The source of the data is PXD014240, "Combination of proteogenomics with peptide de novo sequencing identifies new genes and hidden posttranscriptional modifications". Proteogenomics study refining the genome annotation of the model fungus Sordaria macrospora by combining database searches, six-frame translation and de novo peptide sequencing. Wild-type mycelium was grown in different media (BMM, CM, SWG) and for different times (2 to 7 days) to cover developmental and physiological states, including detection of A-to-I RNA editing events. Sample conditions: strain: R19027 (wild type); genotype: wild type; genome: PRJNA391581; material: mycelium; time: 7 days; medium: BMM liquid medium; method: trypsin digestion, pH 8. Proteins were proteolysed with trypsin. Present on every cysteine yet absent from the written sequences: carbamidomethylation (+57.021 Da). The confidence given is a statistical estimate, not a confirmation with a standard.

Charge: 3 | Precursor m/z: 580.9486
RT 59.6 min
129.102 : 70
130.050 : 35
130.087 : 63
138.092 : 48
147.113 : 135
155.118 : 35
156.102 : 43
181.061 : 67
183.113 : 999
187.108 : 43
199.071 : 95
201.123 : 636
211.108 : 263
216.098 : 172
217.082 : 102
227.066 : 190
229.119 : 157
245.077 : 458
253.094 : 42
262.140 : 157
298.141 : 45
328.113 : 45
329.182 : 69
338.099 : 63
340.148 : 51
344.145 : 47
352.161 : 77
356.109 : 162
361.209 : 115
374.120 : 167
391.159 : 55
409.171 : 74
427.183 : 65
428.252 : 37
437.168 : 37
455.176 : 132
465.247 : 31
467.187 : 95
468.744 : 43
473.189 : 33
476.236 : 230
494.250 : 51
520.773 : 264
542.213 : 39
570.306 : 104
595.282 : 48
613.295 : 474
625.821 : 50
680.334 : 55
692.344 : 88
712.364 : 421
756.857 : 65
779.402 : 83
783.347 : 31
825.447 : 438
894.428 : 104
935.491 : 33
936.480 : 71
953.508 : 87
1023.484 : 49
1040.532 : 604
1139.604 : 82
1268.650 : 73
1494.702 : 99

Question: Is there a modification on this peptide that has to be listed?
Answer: No, none to report.

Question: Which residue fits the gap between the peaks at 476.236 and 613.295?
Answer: Peak-to-peak difference 137.059; matches histidine (H), residue mass 137.059.

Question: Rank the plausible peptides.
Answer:
1. EVEDEVSQLVHDVDK - 99%

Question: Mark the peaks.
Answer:
mz,ion
201.123,a2
1040.532,y9
613.295,y5
245.077,int ED
825.447,y7
712.364,y6
520.773,y9++
211.108,b2-H2O
476.236,y4
227.066,int ED-H2O
216.098,int SQ
374.120,int EDE
356.109,int EDE-H2O
262.140,y2
229.119,b2
147.113,y1
455.176,b4-H2O
361.209,y3
570.306,y10++
217.082,int ED-CO
1494.702,y13-H2O
467.187,int HDVD
692.344,y12++
953.508,y8
1139.604,y10
352.161,int VHD
1268.650,y11
936.480,y8-NH3
129.102,y1-H2O
329.182,int SQL
756.857,y13++
130.087,y1-NH3
340.148,b3-H2O
625.821,y11-H2O++
595.282,y5-H2O
344.145,int VED
468.744,y8-NH3++
187.108,int VS
253.094,int HD
428.252,int VSQL
935.491,y8-H2O
473.189,b4
465.247,int LVHD